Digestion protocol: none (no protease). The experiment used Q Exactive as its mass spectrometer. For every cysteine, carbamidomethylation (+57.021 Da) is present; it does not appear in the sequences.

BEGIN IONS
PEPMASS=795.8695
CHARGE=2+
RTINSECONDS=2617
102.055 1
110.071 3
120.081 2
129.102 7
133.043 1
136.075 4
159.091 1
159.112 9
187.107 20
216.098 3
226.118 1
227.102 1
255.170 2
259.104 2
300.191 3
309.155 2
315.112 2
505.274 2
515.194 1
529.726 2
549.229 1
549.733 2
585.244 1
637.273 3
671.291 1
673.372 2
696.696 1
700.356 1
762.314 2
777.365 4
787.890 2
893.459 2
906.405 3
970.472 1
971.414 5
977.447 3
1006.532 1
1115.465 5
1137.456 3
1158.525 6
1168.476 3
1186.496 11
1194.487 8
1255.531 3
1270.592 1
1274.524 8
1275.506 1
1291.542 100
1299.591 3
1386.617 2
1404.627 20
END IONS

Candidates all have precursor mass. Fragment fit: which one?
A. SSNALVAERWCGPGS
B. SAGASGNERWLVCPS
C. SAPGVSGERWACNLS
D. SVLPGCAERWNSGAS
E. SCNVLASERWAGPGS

D, SVLPGCAERWNSGAS. Matched fragment ions of the b and y series: 0 for A, 1 for B, 0 for C, 11 for D and 0 for E.

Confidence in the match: almost certain
Assigned peaks: 102.055: immonium E | 133.043: immonium C(cam) | 159.091: immonium W | 159.112: a2 | 187.107: b2 | 216.098: y3-18 | 259.104: internal NSG | 300.191: b3 | 315.112: internal PGC | 515.194: internal PGCAE | 637.273: y12-18(2+) | 671.291: internal PGCAER | 777.365: y7 | 906.405: y8 | 970.472: b9 | 977.447: y9 | 1137.456: y10 | 1194.487: y11 | 1270.592: b11 | 1274.524: y12-17 | 1291.542: y12 | 1386.617: y13-18 | 1404.627: y13